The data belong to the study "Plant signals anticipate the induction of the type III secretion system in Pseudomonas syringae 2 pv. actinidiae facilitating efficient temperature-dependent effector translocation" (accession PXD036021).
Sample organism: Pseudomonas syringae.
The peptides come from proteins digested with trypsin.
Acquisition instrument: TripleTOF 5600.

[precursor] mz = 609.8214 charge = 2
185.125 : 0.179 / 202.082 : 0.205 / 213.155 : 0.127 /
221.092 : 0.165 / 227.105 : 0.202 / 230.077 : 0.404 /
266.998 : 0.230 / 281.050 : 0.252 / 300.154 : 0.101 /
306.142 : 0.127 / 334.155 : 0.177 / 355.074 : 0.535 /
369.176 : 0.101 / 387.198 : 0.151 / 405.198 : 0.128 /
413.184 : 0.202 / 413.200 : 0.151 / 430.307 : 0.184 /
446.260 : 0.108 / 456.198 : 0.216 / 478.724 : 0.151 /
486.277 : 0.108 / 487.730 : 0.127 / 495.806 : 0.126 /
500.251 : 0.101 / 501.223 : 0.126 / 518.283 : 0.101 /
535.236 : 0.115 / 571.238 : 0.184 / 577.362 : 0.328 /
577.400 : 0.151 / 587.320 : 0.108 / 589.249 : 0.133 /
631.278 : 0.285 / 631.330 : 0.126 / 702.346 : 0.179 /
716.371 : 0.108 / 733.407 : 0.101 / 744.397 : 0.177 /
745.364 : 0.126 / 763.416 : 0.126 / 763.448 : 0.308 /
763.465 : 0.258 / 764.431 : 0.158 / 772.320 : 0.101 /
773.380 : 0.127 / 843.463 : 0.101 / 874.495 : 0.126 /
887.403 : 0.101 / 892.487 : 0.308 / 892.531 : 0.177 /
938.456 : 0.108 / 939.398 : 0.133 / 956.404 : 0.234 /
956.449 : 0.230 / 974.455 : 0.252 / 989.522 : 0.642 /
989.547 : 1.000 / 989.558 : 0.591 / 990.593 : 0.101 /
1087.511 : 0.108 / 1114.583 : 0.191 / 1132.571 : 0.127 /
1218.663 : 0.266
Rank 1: NDPEWFAIVK (0.99)
PTMs: none
Formula: C58H83N13O16
Calculated mass: 1217.6081 Da
Explained intensity: 27%
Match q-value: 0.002
Protein: Amino acid ABC transporter substrate-binding protein (YA0595_06420, A0AAW4DWC3)
Precursor neutral mass: 1217.628 Da
Ions assigned:
202.082 → a2
230.077 → b2
413.184 → int. PEW
430.307 → y4
486.277 → y8-H2O++
577.362 → y5
763.448 → y6
874.495 → y7-H2O
892.487 → y7
956.404 → b8-NH3
989.547 → y8